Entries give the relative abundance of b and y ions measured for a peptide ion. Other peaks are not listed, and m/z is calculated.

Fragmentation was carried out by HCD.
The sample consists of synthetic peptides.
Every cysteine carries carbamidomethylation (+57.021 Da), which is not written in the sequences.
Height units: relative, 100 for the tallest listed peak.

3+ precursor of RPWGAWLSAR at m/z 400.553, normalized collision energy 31
175.119	73	y1
223.640	5	y4²⁺
246.156	15	y2
254.161	22	b2
284.653	1	b5²⁺
316.679	2	y5²⁺
333.188	100	y3
352.198	1	y6²⁺
377.693	13	b6²⁺
434.235	7	b7²⁺
440.240	2	b3
446.272	74	y4
497.262	23	b4
522.275	1	y9²⁺
568.299	65	b5
632.352	22	y5
703.389	4	y6
754.378	38	b6
867.462	1	b7

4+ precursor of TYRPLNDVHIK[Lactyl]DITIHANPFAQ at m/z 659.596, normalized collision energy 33
147.076	47	y1
218.114	20	y2
421.219	4	b3
508.932	1	b12³⁺
548.780	18	b9²⁺
576.278	2	y5
580.309	1	b14³⁺
605.322	7	b10²⁺
631.356	1	b5
663.690	34	b16³⁺
687.369	29	b17³⁺
705.380	9	b11²⁺
725.383	100	b18³⁺
757.734	17	b19³⁺
762.894	22	b12²⁺
806.757	3	b20³⁺
819.436	15	b13²⁺
860.426	42	b7
869.960	19	b14²⁺
926.502	14	b15²⁺
959.495	14	b8
995.031	6	b16²⁺
1030.550	4	b17²⁺
1087.571	7	b18²⁺
1096.553	5	b9
1209.632	4	b20²⁺
1209.637	4	b10
1524.781	2	b12
1851.996	1	b15

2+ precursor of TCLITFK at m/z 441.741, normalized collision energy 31
147.113	88	y1
254.660	1	y4²⁺
262.086	42	b2
294.181	35	y2
375.170	17	b3
391.217	22	y6²⁺
395.229	57	y3
488.254	3	b4
508.313	43	y4
589.301	4	b5
621.397	100	y5
781.428	36	y6

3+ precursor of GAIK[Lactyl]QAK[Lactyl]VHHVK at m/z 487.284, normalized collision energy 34
129.066	26	b2
147.113	45	y1
246.181	23	y2
260.653	9	y4²⁺
383.240	57	y3
410.245	19	y6²⁺
442.266	12	b4
445.764	23	y7²⁺
509.793	21	y8²⁺
520.299	54	y4
609.851	100	y9²⁺
619.367	26	y5
666.393	22	y10²⁺
819.484	32	y6
890.521	89	y7
1018.579	37	y8

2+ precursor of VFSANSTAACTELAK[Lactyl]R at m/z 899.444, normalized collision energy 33
175.119	76	y1
247.144	100	b2
334.176	39	b3
375.235	39	y2
446.272	42	y3
559.356	53	y4
688.399	30	y5
789.446	51	y6

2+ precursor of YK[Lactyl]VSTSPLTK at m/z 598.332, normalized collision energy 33
147.113	9	y1
248.160	14	y2
326.171	1	b5²⁺
361.245	2	y3
364.187	59	b2
458.297	37	y4
463.255	11	b3
516.800	4	y9²⁺
545.329	9	y5
550.287	1	b4
646.377	12	y6
733.409	68	y7
738.367	1	b6
832.477	100	y8
1032.594	8	y9

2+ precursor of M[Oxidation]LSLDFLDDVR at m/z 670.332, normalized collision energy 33
175.119	99	y1
261.127	52	b2
274.187	74	y2
348.159	14	b3
504.241	22	y4
617.325	26	y5
764.394	36	y6
879.421	47	y7
992.505	26	y8
1079.537	100	y9
1192.621	17	y10

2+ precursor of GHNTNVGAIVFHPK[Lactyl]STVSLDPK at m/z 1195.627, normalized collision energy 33
147.113	14	y1
195.088	58	b2
244.166	100	y2
309.131	18	b3
359.193	6	y3
410.178	21	b4
524.221	21	b5
559.309	9	y5
623.290	26	b6
680.311	7	b7
751.348	16	b8
864.432	24	b9
963.501	15	b10
1110.569	9	b11
1143.626	23	y10
1247.628	8	b12
1427.753	6	y12
1526.821	18	y13

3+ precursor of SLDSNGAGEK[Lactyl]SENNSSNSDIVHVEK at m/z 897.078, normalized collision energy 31
147.113	25	y1
201.123	100	b2
276.155	32	y2
306.179	1	y5²⁺
316.150	35	b3
362.721	3	y6²⁺
375.224	19	y3
403.182	12	b4
463.751	2	y8²⁺
512.283	75	y4
517.225	10	b5
520.772	5	y9²⁺
574.247	7	b6
607.804	7	y11²⁺
611.351	31	y5
645.284	9	b7
664.826	2	y12²⁺
681.294	7	b13²⁺
702.305	1	b8
721.847	4	y13²⁺
724.435	14	y6
738.316	1	b14²⁺
786.368	5	y14²⁺
829.884	14	y15²⁺
831.348	2	b9
839.462	8	y7
882.369	1	b17²⁺
926.494	18	y8
929.943	6	y16²⁺
994.464	11	y17²⁺
1022.975	19	y18²⁺
1031.464	11	b10
1040.537	11	y9
1058.493	12	y19²⁺
1087.004	21	y20²⁺
1127.569	28	y10
1144.025	5	y21²⁺
1187.541	14	y22²⁺
1214.601	25	y11
1245.055	4	y23²⁺
1247.539	1	b12
1328.644	5	y12
1361.582	2	b13
1442.687	13	y13
1571.730	2	y14
1658.762	4	y15

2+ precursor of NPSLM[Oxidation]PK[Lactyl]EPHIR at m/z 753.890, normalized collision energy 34
175.119	36	y1
212.103	29	b2
474.767	13	y7²⁺
522.315	31	y4
548.284	5	y8²⁺
651.357	6	y5
696.869	7	y11²⁺
948.526	100	y7
1095.562	20	y8
1208.646	6	y9

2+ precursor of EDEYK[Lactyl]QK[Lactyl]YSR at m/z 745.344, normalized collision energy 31
175.119	77	y1
245.077	23	b2
262.151	45	y2
374.119	17	b3
425.214	46	y3
477.256	11	y6²⁺
537.183	2	b4
558.788	2	y7²⁺
614.772	1	b8²⁺
625.330	35	y4
737.299	4	b5
753.389	100	y5
953.505	53	y6
1116.568	32	y7
1228.537	1	b8
1245.611	9	y8
1315.569	1	b9
1360.638	1	y9